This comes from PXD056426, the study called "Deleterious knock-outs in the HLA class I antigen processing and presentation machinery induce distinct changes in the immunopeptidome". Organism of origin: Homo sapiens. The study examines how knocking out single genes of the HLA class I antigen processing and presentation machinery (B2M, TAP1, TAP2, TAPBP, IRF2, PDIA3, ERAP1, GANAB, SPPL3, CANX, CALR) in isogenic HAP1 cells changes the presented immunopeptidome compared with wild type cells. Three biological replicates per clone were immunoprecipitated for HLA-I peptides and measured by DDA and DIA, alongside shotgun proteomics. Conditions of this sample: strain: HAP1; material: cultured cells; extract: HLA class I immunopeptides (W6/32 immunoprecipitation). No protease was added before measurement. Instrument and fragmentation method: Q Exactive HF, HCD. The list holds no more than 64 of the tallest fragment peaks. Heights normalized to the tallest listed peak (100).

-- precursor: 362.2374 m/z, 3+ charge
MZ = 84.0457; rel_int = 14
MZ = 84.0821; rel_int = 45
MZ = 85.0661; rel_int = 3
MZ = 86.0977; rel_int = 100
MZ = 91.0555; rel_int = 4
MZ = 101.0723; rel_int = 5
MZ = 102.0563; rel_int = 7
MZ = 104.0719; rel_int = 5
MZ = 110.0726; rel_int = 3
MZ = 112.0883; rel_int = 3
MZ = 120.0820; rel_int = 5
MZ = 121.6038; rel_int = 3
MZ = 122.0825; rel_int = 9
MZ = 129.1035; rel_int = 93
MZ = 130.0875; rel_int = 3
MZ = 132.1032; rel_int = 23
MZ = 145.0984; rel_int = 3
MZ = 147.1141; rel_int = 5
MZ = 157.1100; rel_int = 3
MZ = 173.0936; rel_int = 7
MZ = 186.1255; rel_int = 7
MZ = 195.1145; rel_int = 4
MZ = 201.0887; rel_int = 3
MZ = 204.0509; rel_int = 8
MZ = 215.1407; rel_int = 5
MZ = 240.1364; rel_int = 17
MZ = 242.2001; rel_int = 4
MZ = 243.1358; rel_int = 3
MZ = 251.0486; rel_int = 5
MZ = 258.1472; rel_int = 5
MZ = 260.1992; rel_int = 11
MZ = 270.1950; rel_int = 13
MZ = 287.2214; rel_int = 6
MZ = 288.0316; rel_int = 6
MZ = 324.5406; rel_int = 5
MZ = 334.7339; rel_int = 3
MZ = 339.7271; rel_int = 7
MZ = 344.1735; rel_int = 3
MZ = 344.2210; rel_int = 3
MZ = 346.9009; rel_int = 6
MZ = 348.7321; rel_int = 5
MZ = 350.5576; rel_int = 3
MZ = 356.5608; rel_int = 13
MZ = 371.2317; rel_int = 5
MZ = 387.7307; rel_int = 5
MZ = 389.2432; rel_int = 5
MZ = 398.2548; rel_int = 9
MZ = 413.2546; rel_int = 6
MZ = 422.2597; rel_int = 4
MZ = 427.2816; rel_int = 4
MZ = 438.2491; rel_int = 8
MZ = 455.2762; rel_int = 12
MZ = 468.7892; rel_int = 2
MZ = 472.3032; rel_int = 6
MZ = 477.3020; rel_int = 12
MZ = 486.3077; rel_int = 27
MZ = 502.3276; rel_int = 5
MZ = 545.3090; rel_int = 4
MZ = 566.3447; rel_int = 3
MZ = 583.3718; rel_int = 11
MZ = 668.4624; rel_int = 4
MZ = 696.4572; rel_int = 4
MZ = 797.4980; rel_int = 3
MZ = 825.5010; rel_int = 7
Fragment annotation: y1 +L at 132.1032; y2 +K at 260.1992; y3 +E at 389.2432; y4 +I at 502.3276; b2 +RL at 270.1950; b3 +Q at 398.2548; b4 +G at 455.2762; b5 +K at 583.3718; b6 +I at 696.4572; b6++ at 348.7321; b7 +E at 825.5010; b7++ at 413.2546; b8++ +K at 477.3020; y3-H2O at 371.2317; y7-H2O at 797.4980; b4-NH3 at 438.2491; b5-NH3 at 566.3447; b6-H2O++ at 339.7271; b8-NH3++ at 468.7892; a2 at 242.2001; a4 at 427.2816; a6 at 668.4624; p-NH3+++ at 356.5608; internal GK at 186.1255; internal IE-CO at 215.1407; internal EK-H2O at 240.1364; internal IE at 243.1358; internal EK at 258.1472; imm E-H2O at 84.0457; imm K-NH3 at 84.0821; imm L/I at 86.0977; imm Q at 101.0723; imm E at 102.0563; imm R-NH3 at 112.0883
Leading candidate: RLQGKIEKL
P(correct): 0.99
Molecular formula: C48H89N15O13
Bonds covered: 7 of 8
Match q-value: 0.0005
Protein match: Ninein (NIN, Q8N4C6)
Protein's organism: Homo sapiens
Neutral mass: 1083.690 Da